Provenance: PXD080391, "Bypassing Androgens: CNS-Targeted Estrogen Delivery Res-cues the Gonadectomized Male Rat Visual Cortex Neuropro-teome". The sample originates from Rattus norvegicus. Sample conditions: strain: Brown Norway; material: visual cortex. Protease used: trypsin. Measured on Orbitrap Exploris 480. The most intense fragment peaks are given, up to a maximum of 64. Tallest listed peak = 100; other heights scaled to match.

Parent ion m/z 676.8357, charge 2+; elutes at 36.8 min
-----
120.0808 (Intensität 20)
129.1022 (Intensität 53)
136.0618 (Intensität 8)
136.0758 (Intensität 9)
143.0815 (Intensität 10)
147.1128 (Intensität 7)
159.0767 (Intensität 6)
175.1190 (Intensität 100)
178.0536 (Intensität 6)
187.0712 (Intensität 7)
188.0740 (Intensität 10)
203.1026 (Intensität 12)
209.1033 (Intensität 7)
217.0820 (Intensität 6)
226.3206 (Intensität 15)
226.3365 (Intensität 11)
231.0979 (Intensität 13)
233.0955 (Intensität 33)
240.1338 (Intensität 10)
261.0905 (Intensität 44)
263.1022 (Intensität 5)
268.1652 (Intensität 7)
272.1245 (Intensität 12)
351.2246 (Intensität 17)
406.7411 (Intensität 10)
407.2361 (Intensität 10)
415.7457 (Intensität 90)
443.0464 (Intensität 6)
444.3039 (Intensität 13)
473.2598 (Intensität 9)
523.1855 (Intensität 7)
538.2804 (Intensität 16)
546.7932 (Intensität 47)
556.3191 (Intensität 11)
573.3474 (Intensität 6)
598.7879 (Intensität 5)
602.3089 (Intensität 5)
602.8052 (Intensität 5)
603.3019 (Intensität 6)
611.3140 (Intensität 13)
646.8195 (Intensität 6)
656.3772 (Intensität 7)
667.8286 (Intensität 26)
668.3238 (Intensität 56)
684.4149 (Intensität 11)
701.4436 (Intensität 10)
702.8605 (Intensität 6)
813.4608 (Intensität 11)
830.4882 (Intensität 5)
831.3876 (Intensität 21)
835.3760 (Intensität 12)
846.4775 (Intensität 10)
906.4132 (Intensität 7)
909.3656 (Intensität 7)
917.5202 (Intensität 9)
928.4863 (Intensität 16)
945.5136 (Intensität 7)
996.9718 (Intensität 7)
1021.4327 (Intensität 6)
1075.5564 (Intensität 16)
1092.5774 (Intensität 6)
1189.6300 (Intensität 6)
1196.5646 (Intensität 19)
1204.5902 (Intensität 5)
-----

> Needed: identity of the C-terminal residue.
R, arginine.

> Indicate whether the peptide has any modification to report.
The answer is no.

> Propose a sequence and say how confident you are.
MEFDEKELRR (prob. 0.99)

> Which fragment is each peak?
y1 +R at 175.12, y3 +LR at 444.30, y4 +E at 573.35, y5 +K at 701.44, y5^2+ at 351.22, y6 +E at 830.49, y6^2+ at 415.75, y7 +D at 945.51, y7^2+ at 473.26, y8 +F at 1092.58, y8^2+ at 546.79, y9^2+ +E at 611.31, b2 +ME at 261.09, b4 +FD at 523.19, b7 +EKE at 909.37, y4-NH3 at 556.32, y5-NH3 at 684.41, y6-NH3 at 813.46, y6-H2O^2+ at 406.74, y6-NH3^2+ at 407.24, y7-NH3 at 928.49, y8-NH3 at 1075.56, y8-NH3^2+ at 538.28, y9-NH3 at 1204.59, y9-H2O^2+ at 602.31, y9-NH3^2+ at 602.81, a2 at 233.10, prec-H2O^2+ at 667.83, prec-NH3^2+ at 668.32, internal FD at 263.10, F immonium at 120.08, y9-NH3^2+ isotope at 603.30

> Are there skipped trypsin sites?
The number of missed sites is 2: after K6 and R9.